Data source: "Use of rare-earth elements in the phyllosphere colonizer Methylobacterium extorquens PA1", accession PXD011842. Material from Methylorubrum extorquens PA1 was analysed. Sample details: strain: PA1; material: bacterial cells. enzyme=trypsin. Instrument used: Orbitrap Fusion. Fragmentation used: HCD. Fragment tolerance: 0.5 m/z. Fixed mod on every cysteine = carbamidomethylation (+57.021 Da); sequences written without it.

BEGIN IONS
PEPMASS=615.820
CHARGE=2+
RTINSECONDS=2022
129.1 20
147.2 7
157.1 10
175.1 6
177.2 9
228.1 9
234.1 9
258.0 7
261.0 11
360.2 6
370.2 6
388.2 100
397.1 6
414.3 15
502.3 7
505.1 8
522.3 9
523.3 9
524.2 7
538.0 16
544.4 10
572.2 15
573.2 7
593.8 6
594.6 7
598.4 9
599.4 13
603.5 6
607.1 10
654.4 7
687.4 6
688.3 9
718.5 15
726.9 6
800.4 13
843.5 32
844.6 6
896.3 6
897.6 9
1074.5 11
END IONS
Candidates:
#1 [+43.0058]-IAGEVSKDPGSK | 0.85
#2 none of these | 0.15
Modifications: carbamylation on the N-terminus | Elemental formula: C51H87N15O20 | Calculated mass: 1229.6252 Da | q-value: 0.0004 | Observed mass: 1229.625 Da
Fragment assignments: y1 +K 147.2; y2 +S 234.1; y4 +PG 388.2; y7 +SKD 718.5; y10^2 +GEV 502.3; y11 +A 1074.5; y11^2 538.0; b1 +[+43.0058]-I 157.1; b2 +A 228.1; b4 +GE 414.3; b8 843.5; y4-H2O 370.2; y8-NH3 800.4; a1 or y1-H2O 129.1; p-H2O^2 607.1; b8 isotope 844.6